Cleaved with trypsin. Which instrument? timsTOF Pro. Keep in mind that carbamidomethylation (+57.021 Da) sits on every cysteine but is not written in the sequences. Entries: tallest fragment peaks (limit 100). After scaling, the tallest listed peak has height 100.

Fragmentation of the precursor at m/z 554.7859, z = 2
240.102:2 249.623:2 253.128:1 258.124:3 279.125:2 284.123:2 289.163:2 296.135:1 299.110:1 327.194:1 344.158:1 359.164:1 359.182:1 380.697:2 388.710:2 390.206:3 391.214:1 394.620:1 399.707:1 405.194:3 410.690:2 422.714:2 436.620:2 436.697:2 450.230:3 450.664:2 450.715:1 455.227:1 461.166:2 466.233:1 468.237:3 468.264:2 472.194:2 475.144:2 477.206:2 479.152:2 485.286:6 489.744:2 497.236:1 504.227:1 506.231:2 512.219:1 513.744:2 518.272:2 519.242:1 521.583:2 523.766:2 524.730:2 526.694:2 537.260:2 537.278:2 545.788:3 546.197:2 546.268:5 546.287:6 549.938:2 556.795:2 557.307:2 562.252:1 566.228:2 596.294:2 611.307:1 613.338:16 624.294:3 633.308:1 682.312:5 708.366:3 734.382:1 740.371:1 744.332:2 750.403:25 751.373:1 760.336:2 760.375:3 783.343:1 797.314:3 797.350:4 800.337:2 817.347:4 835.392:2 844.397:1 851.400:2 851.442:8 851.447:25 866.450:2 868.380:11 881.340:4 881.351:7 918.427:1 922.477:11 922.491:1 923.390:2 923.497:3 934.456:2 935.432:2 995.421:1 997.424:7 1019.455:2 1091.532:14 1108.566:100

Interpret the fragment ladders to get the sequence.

A neutral mass of 1107.557 Da follows from the precursor at m/z 554.7859 with charge 2+.

The y series goes from the C-terminus, and its starting value is water plus a proton (19.018):
y(n) 485.286: +466.268 = an open gap
y(n) 613.338: +128.052 = possibly Q, or A + G (order not shown)
y(n) 750.403: +137.065 = H
y(n) 851.447: +101.044 = T
y(n) 922.491: +71.044 = A
Interval from the last y ion to the full peptide (MH+): 186.07 = W

b series, N-terminal residue first, counted from a proton (1.007):
b2 258.124: +257.117 = possibly A + W, or E + Q (order not shown)
b3 359.164: +101.040 = T
b(n) 624.294: +265.130 = possibly H + Q (order not shown)
b(n) 835.392: +211.098 = possibly N + P (order not shown)
b(n) 934.456: +99.064 = V
From the final b ion to the full peptide (MH+, water subtracted): 156.10 = R

These singly charged ions give only part of the sequence: WATH[gap 128.052][gap 211.098]VR.

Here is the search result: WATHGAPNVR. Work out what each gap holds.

- GA: calculated 128.059, observed 128.052
- PN: calculated 211.096, observed 211.098
The whole peptide comes to 1107.557 Da, against 1107.557 measured.

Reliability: 99%
Explained peaks: b2 at 258.124 | internal THG at 296.135 | b3 at 359.164 | y4-17 at 468.264 | y4 at 485.286 | parent-18^2+ at 545.788 | parent-17^2+ at 546.268 | a6 at 596.294 | y6 at 613.338 | b6 at 624.294 | y7 at 750.403 | b8 at 835.392 | y8 at 851.447 | y9 at 922.491 | b9 at 934.456 | parent at 1108.566